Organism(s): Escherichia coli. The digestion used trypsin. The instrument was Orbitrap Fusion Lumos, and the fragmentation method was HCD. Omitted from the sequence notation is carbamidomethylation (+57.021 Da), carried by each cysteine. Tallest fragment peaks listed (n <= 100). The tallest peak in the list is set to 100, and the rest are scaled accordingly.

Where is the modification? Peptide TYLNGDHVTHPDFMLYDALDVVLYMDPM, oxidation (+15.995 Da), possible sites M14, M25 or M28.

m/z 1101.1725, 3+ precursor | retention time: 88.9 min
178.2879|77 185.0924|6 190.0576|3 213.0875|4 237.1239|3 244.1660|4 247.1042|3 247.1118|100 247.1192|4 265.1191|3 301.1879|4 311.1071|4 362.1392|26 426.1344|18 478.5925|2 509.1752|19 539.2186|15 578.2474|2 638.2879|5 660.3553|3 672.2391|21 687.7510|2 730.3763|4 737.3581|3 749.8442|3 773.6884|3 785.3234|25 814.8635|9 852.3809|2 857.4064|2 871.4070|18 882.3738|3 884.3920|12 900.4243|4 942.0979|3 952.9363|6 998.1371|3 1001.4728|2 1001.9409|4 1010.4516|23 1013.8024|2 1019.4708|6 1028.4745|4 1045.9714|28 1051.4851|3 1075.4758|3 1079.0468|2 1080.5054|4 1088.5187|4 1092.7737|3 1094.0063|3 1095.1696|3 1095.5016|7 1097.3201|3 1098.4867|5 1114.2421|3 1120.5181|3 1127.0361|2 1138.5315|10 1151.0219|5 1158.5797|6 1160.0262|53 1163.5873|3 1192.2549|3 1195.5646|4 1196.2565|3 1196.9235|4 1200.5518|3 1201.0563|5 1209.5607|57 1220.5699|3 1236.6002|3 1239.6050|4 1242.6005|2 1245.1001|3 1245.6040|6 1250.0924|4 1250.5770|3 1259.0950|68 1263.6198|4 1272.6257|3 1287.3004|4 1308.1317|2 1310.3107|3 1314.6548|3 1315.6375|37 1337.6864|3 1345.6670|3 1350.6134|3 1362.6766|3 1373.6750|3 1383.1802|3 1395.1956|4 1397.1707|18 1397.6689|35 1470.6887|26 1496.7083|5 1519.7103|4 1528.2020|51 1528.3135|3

Site = M25; peptide = TYLNGDHVTHPDFMLYDALDVVLYM[Oxidation]DPM. A fit to y2 at 247.1118, b25^2 at 1470.6887 and b26^2 at 1528.2020 is obtained with M25 and not with M28. The signal assigned to b20^2 at 1160.0262, b21^2 at 1209.5607 and b22^2 at 1259.0950 is compatible with M25 and not with M14.

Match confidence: 99%
Explained peaks: 247.1118 -> y2 | 362.1392 -> y3 | 509.1752 -> y4 | 672.2391 -> y5 | 785.3234 -> y6 | 884.3920 -> y7 | 1098.4867 -> y9 | 1151.0219 -> y19^2 | 265.1191 -> b2 | 900.4243 -> b8 | 1001.4728 -> b9 | 1138.5315 -> b10 | 1350.6134 -> b12 | 814.8635 -> b14^2 | 871.4070 -> b15^2 | 952.9363 -> b16^2 | 1010.4516 -> b17^2 | 1045.9714 -> b18^2 | 1160.0262 -> b20^2 | 1209.5607 -> b21^2 | 1259.0950 -> b22^2 | 1315.6375 -> b23^2 | 1397.1707 -> b24^2 | 1470.6887 -> b25^2 | 1528.2020 -> b26^2 | 1496.7083 -> y13-CH4SO | 1120.5181 -> b10-H2O | 1001.9409 -> b17-NH3^2 | 1094.0063 -> b19-NH3^2 | 1200.5518 -> b21-H2O^2 | 1201.0563 -> b21-NH3^2 | 1250.0924 -> b22-H2O^2 | 1250.5770 -> b22-NH3^2 | 237.1239 -> a2 | 1095.1696 -> prec-H2O^3 | 1095.5016 -> prec-NH3^3 | 185.0924 -> int. PD-CO | 213.0875 -> int. PD | 311.1071 -> int. YM[Oxidation] | 426.1344 -> int. YM[Oxidation]D | 539.2186 -> int. LYM[Oxidation]D | 1397.6689 -> b24^2 iso1